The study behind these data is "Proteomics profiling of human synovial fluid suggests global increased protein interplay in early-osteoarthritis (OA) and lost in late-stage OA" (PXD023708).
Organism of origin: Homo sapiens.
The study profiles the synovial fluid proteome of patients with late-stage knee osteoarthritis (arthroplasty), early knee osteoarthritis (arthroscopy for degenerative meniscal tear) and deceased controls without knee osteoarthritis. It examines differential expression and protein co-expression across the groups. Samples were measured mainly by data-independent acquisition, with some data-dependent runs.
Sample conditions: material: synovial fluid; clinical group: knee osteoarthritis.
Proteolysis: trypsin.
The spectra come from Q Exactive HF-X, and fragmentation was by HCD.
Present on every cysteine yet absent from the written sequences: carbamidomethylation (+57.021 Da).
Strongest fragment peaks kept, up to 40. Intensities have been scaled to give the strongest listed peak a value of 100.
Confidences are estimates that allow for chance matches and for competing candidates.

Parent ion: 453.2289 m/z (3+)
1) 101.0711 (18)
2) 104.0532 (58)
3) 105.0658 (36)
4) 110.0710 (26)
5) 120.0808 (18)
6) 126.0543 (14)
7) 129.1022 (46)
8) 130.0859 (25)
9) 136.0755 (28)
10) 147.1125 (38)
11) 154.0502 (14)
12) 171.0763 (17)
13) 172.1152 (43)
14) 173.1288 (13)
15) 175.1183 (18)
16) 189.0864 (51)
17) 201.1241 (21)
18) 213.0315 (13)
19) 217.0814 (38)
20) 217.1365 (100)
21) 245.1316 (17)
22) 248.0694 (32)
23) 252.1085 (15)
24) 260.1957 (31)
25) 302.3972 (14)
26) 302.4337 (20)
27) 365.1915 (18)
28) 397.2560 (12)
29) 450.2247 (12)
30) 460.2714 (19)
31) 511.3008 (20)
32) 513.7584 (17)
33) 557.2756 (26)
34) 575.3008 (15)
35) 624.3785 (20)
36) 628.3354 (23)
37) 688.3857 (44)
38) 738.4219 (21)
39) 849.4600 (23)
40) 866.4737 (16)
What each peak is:
147.1125,y(1) +K
260.1957,y(2) +L
397.2560,y(3) +H
511.3008,y(4) +N
624.3785,y(5) +L
738.4219,y(6) +N
866.4737,y(7) +Q
513.7584,y(8)^2 +C
557.2756,y(9)^2 +S
245.1316,b(2) +ML
129.1022,y(1)-H2O
130.0859,y(1)-NH3
849.4600,y(7)-NH3
217.1365,a(2)
173.1288,int. LS-CO
201.1241,int. LS
248.0694,int. SC
252.1085,int. NH
365.1915,int. LNH
101.0711,Q immonium
104.0532,M immonium
110.0710,H immonium
Leading candidate: MLSCQNLNHLK, very strong, 99%
Mass error: +0.5 ppm; Protein match: Ceruloplasmin (CP, P00450); Location: 335-345